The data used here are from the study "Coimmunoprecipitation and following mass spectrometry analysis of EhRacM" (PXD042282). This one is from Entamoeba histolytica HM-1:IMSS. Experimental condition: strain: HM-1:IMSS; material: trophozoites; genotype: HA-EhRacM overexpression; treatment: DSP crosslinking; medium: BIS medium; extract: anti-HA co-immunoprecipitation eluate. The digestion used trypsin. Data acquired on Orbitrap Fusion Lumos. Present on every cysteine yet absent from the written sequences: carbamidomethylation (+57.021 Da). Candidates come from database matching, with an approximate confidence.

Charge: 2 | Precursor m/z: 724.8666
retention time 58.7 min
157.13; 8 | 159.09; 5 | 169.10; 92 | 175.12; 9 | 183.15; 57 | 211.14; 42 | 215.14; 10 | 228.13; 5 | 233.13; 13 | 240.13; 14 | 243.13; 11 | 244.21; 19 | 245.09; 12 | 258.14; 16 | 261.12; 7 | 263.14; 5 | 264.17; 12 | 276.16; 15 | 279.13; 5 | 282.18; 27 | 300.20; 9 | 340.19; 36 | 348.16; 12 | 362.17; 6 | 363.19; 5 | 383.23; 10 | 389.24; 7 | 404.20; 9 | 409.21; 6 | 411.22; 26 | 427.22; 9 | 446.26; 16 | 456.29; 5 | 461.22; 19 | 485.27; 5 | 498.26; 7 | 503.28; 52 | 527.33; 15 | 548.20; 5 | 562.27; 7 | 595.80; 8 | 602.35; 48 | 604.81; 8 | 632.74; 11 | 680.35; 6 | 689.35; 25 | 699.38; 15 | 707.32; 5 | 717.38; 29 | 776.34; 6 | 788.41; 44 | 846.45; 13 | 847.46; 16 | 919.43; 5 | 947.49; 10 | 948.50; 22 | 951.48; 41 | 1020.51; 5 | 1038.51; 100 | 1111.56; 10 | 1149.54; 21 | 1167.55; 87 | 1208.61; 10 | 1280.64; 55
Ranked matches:
#1 APLESYADVGGLEK - 99%
Elemental formula: C64H101N15O23
Mass error: -0.6 ppm
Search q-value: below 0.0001
Protein's organism: Entamoeba histolytica
Residues the ladder does not order: E13-K14
Peak identities: 1038.51 y10, 169.10 b2, 1167.55 y11, 183.15 internal-PL-CO, 1280.64 y12, 503.28 y5, 602.35 y6, 788.41 y8, 211.14 internal-PL, 951.48 y9, 340.19 internal-PLE, 717.38 y7, 282.18 b3, 411.22 b4, 689.35 y13^2+, 1149.54 y11-H2O, 446.26 y4, 258.14 y2-H2O, 276.16 y2, 264.17 b3-H2O, 243.13 internal-LE, 215.14 internal-LE-CO, 383.23 a4, 427.22 internal-PLES, 498.26 b5, 389.24 y3, 680.35 y13-H2O^2+, 228.13 internal-GGL, 485.27 y5-H2O